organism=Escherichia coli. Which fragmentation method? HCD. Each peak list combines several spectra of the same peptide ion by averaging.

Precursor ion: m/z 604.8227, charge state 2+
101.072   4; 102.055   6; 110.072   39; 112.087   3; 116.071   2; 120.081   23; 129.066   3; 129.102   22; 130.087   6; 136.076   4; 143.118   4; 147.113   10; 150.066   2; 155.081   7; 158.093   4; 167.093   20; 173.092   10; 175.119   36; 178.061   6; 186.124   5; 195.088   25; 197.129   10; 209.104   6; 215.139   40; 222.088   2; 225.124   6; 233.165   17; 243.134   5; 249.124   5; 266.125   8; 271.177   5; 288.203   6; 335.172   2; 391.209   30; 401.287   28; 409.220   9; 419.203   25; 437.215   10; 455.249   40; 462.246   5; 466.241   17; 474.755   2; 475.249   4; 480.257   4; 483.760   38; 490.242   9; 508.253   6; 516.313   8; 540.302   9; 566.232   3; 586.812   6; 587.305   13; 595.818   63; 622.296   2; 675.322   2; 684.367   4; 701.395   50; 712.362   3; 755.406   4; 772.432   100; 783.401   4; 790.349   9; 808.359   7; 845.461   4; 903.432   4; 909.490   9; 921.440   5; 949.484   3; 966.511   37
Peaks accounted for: y1 +R at 175.12, y2 +I at 288.20, y3 +I at 401.29, y4 +D at 516.31, y6 +NA at 701.40, y7 +A at 772.43, y8 +H at 909.49, y8^2+ at 455.25, y9 +G at 966.51, y9^2+ at 483.76, y10^2+ +I at 540.30, b2 +EI at 243.13, b4 +GH at 437.22, b5 +A at 508.25, b6 +N at 622.30, b8 +AD at 808.36, b9 +I at 921.44, y1-NH3 at 158.09, y2-NH3 at 271.18, y6-NH3 at 684.37, y7-NH3 at 755.41, y9-NH3 at 949.48, y9-H2O^2+ at 474.76, y9-NH3^2+ at 475.25, b2-H2O at 225.12, b4-H2O at 419.20, b5-H2O at 490.24, b7-H2O at 675.32, b8-H2O at 790.35, b9-H2O at 903.43, a1 at 102.06, a2 at 215.14, a4 at 409.22, a5 at 480.26, precursor-H2O^2+ at 595.82, int. GH-CO at 167.09, int. GH at 195.09, int. HA at 209.10, int. GHA at 266.13, H immonium at 110.07, R-NH3 immonium at 112.09
Possible identities:
1. EIGHANADIIR - 0.99
Modifications: none | Protein's organism: Escherichia coli | Stretches of unproven order: none